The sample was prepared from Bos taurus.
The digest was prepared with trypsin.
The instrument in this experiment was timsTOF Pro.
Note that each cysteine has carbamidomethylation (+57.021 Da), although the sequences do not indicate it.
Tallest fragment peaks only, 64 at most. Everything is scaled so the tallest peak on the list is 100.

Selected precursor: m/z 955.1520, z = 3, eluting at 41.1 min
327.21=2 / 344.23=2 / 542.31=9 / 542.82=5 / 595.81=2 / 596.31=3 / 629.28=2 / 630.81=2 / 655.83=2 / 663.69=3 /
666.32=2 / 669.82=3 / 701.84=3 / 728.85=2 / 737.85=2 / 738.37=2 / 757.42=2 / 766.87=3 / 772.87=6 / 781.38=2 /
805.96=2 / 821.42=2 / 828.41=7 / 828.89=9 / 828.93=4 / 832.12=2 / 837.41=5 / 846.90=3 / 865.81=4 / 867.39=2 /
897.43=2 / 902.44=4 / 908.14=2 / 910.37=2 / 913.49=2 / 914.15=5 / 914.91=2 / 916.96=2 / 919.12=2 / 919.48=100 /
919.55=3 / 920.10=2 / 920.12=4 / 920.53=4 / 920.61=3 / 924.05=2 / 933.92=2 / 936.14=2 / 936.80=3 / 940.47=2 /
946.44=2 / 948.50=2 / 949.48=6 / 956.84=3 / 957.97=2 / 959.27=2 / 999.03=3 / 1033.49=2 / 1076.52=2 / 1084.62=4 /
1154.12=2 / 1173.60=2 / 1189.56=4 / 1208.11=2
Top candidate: no confident match
Precursor neutral mass: 2862.434 Da